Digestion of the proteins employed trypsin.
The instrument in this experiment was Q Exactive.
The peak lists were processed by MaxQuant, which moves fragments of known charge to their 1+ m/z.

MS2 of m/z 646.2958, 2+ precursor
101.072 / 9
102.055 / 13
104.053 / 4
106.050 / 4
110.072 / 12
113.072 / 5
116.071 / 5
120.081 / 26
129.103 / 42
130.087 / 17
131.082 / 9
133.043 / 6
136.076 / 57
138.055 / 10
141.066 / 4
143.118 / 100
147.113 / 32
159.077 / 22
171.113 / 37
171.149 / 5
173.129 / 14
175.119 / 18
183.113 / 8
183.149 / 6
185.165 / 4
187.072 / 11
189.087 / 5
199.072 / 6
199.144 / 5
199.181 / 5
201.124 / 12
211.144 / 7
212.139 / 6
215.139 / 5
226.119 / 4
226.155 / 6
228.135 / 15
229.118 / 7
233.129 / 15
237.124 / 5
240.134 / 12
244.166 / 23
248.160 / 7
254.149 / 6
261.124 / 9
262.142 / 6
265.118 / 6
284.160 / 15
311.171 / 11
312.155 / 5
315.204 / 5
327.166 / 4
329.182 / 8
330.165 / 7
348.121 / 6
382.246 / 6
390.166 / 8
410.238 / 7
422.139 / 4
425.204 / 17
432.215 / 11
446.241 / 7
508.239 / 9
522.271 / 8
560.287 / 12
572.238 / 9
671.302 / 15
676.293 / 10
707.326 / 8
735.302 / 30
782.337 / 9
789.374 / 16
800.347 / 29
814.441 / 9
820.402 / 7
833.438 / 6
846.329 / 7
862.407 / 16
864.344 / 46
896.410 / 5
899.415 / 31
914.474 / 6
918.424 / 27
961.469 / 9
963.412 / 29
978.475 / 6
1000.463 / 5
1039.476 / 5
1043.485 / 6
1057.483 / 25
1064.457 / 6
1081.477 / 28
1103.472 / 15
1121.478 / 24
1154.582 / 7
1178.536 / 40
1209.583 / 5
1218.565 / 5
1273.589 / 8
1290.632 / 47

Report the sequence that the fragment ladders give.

For the precursor at m/z 646.2958 in charge state 2+, the neutral mass is 1290.577 Da.

Reading from the C-terminal end, the y series starts at water plus a proton (19.018):
y1 147.113: +128.095 = K
y2 262.142: +115.029 = D
y3 425.204: +163.062 = Y
y4 572.238: +147.034 = M(+15.99)
y5 735.302: +163.064 = Y
y6 864.344: +129.042 = E
y7 963.412: +99.068 = V
y8 1064.457: +101.045 = T
y9 1121.478: +57.021 = G
What remains between the final y ion and the whole peptide (MH+)? 170.11 = possibly A + V, or G + L/I (order not shown)

b ions in order from the N-terminus, measured from a proton (1.007):
b2 171.113: +170.106 = possibly A + V, or G + L/I (order not shown)
b3 228.135: +57.022 = G
b4 329.182: +101.047 = T

Result: (170.106 Da)GTVEYM(+15.99)YDK, incomplete where a mass is shown.

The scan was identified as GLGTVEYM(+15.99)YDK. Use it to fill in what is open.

GL accounts for the 170.106 gap (calc. 170.106).
Peptide mass: 1290.580 Da (calculated).

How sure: very high, 99%
Matched peaks: 102.055 imm E; 104.053 imm M; 129.103 y1-H2O; 130.087 y1-NH3; 136.076 imm Y; 143.118 a2; 147.113 y1; 171.113 b2; 228.135 b3; 262.142 y2; 311.171 b4-H2O; 312.155 int(TVE-H2O); 329.182 b4; 330.165 int(TVE); 410.238 b5-H2O; 425.204 y3; 508.239 y4-CH4SO; 572.238 y4; 671.302 y5-CH4SO; 735.302 y5; 800.347 y6-CH4SO; 846.329 y6-H2O; 864.344 y6; 899.415 y7-CH4SO; 963.412 y7; 1000.463 y8-CH4SO; 1057.483 y9-CH4SO; 1064.457 y8; 1081.477 b10-CH4SO; 1103.472 y9-H2O; 1121.478 y9